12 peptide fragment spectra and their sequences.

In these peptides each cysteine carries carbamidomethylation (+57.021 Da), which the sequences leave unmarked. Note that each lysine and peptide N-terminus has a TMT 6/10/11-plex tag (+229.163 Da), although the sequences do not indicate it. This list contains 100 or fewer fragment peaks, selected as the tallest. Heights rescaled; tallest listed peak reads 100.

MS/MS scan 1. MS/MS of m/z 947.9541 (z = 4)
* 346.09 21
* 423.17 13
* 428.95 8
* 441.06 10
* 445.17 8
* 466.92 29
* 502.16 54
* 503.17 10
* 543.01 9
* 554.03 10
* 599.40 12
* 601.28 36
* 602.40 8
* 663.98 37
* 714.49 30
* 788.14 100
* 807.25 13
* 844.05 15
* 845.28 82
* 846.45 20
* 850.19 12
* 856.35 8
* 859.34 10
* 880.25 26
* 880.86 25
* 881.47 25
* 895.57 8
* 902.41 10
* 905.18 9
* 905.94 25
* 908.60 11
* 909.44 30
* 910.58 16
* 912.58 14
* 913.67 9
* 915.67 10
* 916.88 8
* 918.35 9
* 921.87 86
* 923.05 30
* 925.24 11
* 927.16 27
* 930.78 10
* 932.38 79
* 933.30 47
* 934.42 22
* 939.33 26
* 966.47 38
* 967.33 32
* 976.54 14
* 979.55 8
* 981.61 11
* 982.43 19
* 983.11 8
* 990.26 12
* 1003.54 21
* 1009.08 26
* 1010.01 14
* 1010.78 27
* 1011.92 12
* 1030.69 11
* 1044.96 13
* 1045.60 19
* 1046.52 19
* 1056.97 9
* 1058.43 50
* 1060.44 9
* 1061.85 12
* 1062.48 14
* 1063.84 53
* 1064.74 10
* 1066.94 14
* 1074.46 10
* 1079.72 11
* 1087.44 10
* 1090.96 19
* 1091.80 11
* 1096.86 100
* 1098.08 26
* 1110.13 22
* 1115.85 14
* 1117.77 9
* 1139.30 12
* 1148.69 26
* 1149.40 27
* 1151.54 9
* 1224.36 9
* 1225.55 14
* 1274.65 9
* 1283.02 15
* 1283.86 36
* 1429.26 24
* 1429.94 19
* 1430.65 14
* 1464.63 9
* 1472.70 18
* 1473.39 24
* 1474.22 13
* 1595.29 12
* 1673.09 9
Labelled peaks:
346.09	y3 +GNR
445.17	y4 +V
502.16	y5 +G
601.28	y6 +V
845.28	y8 +PF
423.17	y8++
932.38	y9 +S
1224.36	y11 +YE
850.19	y16++
856.35	b5
428.95	b5++
543.01	b7++ +ID
599.40	b8++ +L
663.98	b9++ +E
714.49	b10++ +T
788.14	b11++ +F
1045.60	b17++
1117.77	b19++ +GS
1283.02	b22++ +DSE
1429.26	b24++ +YE
1472.70	b25++ +S
503.17	y5 isotope
602.40	y6 isotope
846.45	y8 isotope
933.30	y9 isotope
Candidates:
1. ERPPFIDLETFNAGSDAGSDSEYESPFVGVGNR: almost certain, 99%
Mods: only the fixed ones; Precursor error: +1.8 ppm

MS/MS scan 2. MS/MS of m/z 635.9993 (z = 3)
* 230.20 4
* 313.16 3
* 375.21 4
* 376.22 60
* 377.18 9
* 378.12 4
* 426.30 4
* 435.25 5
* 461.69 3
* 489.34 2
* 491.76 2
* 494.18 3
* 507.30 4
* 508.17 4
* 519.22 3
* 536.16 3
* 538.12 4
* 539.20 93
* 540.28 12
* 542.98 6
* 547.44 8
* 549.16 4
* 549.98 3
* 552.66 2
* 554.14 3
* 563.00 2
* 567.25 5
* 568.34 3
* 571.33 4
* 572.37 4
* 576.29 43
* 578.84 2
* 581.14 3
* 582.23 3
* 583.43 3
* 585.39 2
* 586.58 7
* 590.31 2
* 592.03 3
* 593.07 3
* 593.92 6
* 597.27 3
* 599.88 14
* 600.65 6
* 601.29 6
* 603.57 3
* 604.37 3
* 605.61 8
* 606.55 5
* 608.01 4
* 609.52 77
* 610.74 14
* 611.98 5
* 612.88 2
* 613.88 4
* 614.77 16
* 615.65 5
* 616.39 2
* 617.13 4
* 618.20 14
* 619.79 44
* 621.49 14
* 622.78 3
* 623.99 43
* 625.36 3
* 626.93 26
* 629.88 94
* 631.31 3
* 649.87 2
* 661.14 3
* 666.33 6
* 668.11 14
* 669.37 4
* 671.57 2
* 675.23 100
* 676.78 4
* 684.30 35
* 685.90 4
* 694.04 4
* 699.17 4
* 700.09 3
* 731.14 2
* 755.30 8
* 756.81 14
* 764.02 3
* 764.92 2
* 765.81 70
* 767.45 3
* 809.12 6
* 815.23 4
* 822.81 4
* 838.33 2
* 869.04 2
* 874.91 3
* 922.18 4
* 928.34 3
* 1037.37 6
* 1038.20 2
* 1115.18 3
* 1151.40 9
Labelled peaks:
376.22	y1 +K
539.20	y2 +Y
668.11	y3 +E
755.30	y4 +S
494.18	b2 +TY
581.14	b3 +S
1037.37	b7
1151.40	b9 +GG
576.29	b9++
619.79	b10++ +S
684.30	b11++ +E
765.81	b12++ +Y
675.23	b11-H2O++
756.81	b12-H2O++
629.88	precursor-H2O+++
377.18	y1 isotope
540.28	y2 isotope
1038.20	b7 isotope
Candidates:
1. TYSLDLDGGSEYK: almost certain, 99%
Mods: only the fixed ones; Precursor error: -0.7 ppm

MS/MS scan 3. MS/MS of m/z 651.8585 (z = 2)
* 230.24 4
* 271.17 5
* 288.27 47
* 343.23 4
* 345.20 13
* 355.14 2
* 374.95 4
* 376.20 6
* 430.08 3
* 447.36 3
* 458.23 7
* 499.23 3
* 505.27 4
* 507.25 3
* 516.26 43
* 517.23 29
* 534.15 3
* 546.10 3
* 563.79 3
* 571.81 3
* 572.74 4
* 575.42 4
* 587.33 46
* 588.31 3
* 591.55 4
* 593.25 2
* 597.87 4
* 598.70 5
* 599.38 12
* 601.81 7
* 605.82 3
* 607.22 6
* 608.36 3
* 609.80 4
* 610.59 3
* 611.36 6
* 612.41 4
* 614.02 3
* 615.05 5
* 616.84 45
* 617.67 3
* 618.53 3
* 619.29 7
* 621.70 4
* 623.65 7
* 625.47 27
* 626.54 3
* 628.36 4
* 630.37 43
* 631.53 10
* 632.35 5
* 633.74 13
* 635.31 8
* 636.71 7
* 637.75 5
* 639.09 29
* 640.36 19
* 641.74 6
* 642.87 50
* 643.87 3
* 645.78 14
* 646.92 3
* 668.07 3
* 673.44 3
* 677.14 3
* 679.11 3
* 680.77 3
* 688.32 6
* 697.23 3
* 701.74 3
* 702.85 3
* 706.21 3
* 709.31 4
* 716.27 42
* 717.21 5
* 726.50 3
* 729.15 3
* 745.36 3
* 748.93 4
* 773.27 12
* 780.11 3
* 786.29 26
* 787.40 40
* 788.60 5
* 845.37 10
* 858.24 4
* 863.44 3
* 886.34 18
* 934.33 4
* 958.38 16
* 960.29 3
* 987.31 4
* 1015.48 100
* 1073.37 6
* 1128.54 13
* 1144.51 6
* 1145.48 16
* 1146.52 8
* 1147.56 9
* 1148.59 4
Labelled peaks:
288.27	y2 +LR
845.37	y7
958.38	y8 +L
345.20	b1 +D
458.23	b2 +L
773.27	b5 +EEG
886.34	b6 +L
1015.48	b7 +E
1128.54	b8 +L
587.33	y5 or b3
716.27	y6 or b4
642.87	precursor-H2O++
Candidates:
1. DLEEGLELR: almost certain, 99%
Mods: only the fixed ones; Precursor error: -0.4 ppm

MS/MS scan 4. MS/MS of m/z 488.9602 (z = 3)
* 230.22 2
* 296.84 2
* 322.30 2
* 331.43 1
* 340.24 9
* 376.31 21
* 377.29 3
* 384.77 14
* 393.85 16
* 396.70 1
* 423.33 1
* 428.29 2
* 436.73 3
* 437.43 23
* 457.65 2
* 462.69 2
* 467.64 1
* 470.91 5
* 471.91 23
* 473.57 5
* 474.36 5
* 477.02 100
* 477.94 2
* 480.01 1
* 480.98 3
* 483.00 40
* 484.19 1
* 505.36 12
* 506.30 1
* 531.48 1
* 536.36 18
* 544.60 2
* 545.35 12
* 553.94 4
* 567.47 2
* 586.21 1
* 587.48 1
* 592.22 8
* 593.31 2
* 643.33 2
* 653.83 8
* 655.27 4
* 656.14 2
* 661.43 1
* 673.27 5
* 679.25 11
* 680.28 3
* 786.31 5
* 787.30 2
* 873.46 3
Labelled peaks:
376.31	y1 +K
505.36	y2 +E
592.22	y3 +S
679.25	y4 +S
340.24	y4++
673.27	b4
786.31	b5 +L
393.85	b5++
873.46	b6 +S
437.43	b6++
545.35	b8++ +SE
655.27	b4-H2O
384.77	b5-H2O++
471.91	b7-H2O++
536.36	b8-H2O++
483.00	precursor-H2O+++
377.29	y1 isotope
506.30	y2 isotope
593.31	y3 isotope
656.14	b4-H2O isotope
680.28	y4 isotope
787.30	b5 isotope
Candidates:
1. TLQTLSSEK: almost certain, 99%
Mods: only the fixed ones; Precursor error: -0.9 ppm

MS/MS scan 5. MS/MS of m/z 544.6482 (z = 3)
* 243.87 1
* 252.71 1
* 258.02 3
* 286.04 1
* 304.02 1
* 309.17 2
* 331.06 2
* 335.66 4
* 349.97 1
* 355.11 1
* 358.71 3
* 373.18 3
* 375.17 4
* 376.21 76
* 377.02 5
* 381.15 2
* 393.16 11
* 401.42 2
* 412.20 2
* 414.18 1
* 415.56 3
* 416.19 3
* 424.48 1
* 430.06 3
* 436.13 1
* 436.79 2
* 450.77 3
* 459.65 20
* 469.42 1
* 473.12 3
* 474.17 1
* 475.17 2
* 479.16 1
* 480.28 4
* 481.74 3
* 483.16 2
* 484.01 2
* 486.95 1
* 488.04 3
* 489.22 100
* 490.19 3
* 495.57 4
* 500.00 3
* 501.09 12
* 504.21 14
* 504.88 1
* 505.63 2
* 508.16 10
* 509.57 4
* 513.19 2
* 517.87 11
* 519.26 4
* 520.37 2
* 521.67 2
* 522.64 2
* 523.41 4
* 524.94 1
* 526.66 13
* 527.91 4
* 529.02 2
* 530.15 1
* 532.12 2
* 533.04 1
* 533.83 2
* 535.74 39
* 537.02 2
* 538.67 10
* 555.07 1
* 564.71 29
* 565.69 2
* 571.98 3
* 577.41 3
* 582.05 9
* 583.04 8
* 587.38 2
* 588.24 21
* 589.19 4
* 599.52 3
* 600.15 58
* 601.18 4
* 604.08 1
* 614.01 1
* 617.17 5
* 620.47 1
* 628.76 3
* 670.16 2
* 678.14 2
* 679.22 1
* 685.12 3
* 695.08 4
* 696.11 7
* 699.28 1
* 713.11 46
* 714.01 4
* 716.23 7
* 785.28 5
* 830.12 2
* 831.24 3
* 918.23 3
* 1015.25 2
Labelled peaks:
376.21	y1 +K
504.21	y2 +Q
481.74	y6++
508.16	b7++
564.71	b8++ +L
393.16	y5-NH3++ or y5-H2O++
538.67	precursor-H2O+++
377.02	y1 isotope
Candidates:
1. ALQQCGQLQK: almost certain, 99%
Mods: only the fixed ones; Precursor error: -0.2 ppm

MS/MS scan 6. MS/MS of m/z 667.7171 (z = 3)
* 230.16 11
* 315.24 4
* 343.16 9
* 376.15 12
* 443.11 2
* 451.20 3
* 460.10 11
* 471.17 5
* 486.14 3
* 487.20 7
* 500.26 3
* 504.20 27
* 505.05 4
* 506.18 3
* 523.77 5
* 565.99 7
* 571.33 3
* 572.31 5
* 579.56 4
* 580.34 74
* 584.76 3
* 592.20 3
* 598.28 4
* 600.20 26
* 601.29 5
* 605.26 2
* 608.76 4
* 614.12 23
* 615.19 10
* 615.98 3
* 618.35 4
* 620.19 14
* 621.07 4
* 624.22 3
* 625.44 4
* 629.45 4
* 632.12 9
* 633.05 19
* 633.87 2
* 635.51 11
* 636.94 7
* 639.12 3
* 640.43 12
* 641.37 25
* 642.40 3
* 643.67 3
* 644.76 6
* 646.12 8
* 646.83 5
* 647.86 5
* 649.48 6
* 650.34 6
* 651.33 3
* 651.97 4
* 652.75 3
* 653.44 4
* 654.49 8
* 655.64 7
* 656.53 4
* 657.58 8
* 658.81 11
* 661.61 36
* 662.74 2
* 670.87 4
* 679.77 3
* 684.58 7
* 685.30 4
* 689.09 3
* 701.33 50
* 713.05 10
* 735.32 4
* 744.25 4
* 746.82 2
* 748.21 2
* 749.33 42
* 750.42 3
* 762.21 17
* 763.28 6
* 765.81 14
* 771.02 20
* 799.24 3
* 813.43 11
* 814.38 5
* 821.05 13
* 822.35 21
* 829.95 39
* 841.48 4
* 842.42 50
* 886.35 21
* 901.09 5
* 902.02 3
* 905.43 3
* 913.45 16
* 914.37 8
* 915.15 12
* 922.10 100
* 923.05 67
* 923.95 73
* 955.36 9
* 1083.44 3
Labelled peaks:
376.15	y1 +K
504.20	y2 +Q
762.21	y4 +EE
523.77	y6++ +QR
580.34	y7++ +L
644.76	y8++ +E
701.33	y9++ +L
765.81	y10++ +E
829.95	y11++ +Q
343.16	b1 +L
471.17	b2 +Q
600.20	b3 +E
842.42	b5 +LE
955.36	b6 +L
1083.44	b7 +Q
620.19	b8++ +R
749.33	b10++ +EE
813.43	b11++ +Q
487.20	y2-NH3
744.25	y4-H2O
821.05	y11-H2O++
661.61	precursor-H2O+++
505.05	y2 isotope
601.29	b3 isotope
763.28	y4 isotope
Candidates:
1. LQELELQREEQK: almost certain, 99%
Mods: only the fixed ones; Precursor error: -0.7 ppm

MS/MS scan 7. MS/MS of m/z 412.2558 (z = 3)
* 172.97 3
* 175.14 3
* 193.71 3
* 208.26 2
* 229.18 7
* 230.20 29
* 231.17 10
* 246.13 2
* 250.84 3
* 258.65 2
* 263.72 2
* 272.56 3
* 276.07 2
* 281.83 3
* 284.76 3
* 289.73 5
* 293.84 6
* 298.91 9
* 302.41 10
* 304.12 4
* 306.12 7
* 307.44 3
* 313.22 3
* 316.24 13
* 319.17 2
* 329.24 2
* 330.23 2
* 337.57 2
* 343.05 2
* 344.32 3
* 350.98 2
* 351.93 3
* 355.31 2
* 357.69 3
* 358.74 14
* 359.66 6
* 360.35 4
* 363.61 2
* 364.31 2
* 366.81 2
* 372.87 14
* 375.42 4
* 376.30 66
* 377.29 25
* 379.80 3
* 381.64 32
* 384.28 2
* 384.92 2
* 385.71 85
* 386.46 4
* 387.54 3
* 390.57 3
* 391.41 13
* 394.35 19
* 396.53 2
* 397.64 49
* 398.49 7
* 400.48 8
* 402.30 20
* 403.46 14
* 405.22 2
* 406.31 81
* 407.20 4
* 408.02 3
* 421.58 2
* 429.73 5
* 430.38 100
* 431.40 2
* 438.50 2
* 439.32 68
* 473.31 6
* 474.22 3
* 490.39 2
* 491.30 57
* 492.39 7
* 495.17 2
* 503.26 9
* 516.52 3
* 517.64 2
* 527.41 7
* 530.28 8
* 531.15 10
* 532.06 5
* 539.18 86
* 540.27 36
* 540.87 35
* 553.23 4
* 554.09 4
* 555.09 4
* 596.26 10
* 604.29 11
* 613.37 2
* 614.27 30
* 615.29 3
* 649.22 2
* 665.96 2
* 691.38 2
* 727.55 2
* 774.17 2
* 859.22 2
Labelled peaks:
376.30	y1 +K
491.30	y2 +D
604.29	y3 +L
316.24	b4++
372.87	b5++ +L
430.38	b6++ +D
406.31	precursor-H2O+++
492.39	y2 isotope
Candidates:
1. RGTSLDK: almost certain, 99%
Mods: only the fixed ones; Precursor error: +0.7 ppm

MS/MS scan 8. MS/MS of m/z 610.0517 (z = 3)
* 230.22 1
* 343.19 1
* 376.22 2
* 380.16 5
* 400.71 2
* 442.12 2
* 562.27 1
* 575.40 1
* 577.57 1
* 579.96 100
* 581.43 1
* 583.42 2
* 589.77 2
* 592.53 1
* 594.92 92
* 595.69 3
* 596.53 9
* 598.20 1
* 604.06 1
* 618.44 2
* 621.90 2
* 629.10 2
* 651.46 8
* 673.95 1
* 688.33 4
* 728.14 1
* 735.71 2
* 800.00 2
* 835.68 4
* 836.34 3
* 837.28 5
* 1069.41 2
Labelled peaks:
380.16	y4++
1069.41	b9
442.12	b3-NH3
Candidates:
1. GATIGVLLDLNRK: highly likely, 90%
Mods: only the fixed ones; Precursor error: -0.8 ppm

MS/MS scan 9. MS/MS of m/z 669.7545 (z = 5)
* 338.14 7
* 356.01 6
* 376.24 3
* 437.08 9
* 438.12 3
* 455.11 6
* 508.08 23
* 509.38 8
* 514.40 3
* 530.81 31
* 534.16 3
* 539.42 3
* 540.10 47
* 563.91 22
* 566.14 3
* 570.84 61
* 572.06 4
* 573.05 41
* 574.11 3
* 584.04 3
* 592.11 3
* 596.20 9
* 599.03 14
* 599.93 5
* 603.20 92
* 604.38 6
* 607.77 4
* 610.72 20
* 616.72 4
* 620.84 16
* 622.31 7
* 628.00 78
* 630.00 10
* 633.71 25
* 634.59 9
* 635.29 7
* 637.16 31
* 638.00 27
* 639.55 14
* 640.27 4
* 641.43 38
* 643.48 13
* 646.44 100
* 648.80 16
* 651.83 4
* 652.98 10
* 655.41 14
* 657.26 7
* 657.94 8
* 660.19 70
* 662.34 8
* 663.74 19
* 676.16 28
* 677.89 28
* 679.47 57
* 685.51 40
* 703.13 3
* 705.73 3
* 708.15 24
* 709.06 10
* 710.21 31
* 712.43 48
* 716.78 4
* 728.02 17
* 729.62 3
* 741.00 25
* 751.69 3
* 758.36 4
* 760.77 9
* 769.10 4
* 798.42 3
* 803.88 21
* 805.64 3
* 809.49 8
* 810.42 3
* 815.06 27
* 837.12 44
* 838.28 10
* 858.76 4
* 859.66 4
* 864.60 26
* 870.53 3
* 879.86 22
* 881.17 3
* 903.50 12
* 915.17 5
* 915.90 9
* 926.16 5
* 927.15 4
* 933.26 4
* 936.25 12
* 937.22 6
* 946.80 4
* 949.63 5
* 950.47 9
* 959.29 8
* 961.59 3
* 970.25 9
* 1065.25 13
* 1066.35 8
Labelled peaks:
437.08	y3 +VYR
508.08	y4 +A
637.16	y5 +E
708.15	y6 +A
837.12	y7 +E
936.25	y8 +V
1065.25	y9 +E
815.06	y14++
641.43	y17+++ +GHV
570.84	b8++
712.43	b11++ +GPE
741.00	b12++ +G
809.49	b13++ +H
858.76	b14++ +V
573.05	b14+++
685.51	b17+++ +LSH
803.88	b20+++ +PEE
438.12	y3 isotope
709.06	y6 isotope
838.28	y7 isotope
937.22	y8 isotope
1066.35	y9 isotope
Candidates:
1. RLLEQGITGPEGHVLSHPEEVEAEAVYR: almost certain, 99%
Mods: only the fixed ones; Precursor error: -0.1 ppm

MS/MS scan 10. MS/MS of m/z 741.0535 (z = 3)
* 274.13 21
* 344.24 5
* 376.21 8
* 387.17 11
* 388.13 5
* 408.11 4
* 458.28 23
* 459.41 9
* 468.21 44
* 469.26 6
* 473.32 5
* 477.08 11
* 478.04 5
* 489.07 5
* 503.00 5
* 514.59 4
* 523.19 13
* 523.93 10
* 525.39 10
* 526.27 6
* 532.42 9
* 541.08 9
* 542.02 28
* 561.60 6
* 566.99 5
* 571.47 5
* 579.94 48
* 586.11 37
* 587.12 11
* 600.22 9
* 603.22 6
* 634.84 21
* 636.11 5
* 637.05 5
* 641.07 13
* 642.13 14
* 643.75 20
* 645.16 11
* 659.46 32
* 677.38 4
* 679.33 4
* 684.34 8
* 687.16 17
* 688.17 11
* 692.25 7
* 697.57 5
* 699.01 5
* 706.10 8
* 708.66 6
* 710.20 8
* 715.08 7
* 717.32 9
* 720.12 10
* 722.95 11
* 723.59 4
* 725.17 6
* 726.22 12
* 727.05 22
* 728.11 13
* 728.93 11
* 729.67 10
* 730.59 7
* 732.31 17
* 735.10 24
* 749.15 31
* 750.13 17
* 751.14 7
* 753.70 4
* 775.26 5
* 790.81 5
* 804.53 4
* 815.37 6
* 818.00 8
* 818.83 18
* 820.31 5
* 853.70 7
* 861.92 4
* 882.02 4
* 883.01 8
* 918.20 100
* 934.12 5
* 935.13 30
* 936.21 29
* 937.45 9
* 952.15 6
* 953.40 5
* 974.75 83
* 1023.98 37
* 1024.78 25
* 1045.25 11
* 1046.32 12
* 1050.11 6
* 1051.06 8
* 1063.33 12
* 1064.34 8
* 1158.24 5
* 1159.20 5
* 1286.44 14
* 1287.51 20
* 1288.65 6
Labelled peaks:
274.13	y2 +VR
387.17	y3 +L
458.28	y4 +A
586.11	y5 +Q
749.15	y6 +Y
935.13	y7 +W
468.21	y7++
1063.33	y8 +Q
532.42	y8++
687.16	b4
815.37	b5 +Q
1045.25	b7 +DD
1158.24	b8 +L
579.94	b8++
1286.44	b9 +Q
643.75	b9++
918.20	b13++
974.75	b14++ +L
1023.98	b15++ +V
634.84	b9-H2O++
735.10	precursor-H2O+++
459.41	y4 isotope
587.12	y5 isotope
750.13	y6 isotope
1064.34	y8 isotope
Candidates:
1. EQTVQDDLQWYQALVR: almost certain, 99%
Mods: only the fixed ones; Precursor error: +0.4 ppm

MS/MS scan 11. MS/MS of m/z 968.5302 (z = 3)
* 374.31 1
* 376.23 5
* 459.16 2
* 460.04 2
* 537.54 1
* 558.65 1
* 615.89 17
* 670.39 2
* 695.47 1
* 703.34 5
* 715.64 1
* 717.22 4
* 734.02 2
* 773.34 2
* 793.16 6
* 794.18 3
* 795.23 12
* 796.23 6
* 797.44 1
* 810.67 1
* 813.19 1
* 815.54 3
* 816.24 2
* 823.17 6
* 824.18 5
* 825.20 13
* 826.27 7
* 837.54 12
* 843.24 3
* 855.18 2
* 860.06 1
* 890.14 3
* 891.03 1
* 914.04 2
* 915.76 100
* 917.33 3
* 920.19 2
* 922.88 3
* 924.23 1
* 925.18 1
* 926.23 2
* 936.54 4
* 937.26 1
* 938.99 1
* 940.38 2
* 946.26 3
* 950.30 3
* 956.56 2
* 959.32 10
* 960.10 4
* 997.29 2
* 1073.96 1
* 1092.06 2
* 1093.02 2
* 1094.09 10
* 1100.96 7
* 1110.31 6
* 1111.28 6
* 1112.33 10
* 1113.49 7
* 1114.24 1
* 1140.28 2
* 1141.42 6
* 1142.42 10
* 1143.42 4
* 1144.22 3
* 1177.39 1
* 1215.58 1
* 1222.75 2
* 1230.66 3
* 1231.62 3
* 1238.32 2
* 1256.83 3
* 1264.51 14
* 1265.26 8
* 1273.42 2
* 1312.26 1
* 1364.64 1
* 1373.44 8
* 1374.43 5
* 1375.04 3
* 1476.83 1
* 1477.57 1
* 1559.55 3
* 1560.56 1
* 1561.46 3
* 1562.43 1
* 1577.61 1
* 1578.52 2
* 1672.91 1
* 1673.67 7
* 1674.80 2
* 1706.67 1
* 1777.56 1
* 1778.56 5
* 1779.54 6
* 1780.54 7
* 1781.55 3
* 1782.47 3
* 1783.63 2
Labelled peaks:
376.23	y1 +K
717.22	y4 +PED
1230.66	y7 +GVK
615.89	y7++
459.16	b2 +ND
703.34	b4 +ED
1673.67	b10
837.54	b10++
915.76	b12++ +GV
1094.09	b13++ +K
1142.42	b14++ +P
1264.51	b16++ +ED
1674.80	b10 isotope
Candidates:
1. NDEDQKIEQDGVKPEDK: almost certain, 99%
Mods: only the fixed ones; Precursor error: -0.3 ppm

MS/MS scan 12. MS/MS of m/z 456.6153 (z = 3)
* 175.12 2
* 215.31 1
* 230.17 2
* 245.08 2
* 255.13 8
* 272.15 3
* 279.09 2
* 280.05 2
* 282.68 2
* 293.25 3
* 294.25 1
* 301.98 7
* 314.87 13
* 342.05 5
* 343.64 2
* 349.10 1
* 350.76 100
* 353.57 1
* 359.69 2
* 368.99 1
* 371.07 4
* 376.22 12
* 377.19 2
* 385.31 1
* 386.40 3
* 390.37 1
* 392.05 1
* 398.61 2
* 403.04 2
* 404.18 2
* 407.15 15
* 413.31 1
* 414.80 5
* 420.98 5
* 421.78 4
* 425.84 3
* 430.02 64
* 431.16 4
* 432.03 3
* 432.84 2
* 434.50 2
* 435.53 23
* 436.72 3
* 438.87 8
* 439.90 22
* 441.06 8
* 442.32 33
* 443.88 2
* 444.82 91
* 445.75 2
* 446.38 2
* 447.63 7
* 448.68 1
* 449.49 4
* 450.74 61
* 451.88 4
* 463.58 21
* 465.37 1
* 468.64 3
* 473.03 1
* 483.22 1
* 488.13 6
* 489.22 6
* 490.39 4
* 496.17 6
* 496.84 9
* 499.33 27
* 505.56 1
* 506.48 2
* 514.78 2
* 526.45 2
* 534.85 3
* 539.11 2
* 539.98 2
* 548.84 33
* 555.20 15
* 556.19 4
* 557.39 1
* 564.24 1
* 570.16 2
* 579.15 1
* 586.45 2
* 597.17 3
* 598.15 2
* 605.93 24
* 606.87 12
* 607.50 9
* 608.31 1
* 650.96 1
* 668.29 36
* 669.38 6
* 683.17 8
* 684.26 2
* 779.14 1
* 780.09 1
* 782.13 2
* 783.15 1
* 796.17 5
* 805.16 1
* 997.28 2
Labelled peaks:
175.12	y1 +R
272.15	y2 +P
371.07	y3 +V
442.32	y4 +A
555.20	y5 +L
668.29	y6 +L
293.25	b3++ +RAQ
350.76	b4++ +D
407.15	b5++ +L
463.58	b6++ +L
499.33	b7++ +A
548.84	b8++ +V
597.17	b9++ +P
683.17	b4-NH3
450.74	precursor-H2O+++
556.19	y5 isotope
669.38	y6 isotope
684.26	b4-NH3 isotope
Candidates:
1. RAQDLLAVPR: almost certain, 99%
Mods: only the fixed ones; Precursor error: -0.5 ppm

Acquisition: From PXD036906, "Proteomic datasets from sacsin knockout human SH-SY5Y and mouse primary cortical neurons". The sample under study is from Mus musculus. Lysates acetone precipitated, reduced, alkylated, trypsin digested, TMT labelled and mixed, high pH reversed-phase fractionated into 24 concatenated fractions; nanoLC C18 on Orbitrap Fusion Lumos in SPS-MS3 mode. Digest: trypsin. The spectra were recorded with CID fragmentation. Fragment m/z values are accurate only to about 0.5.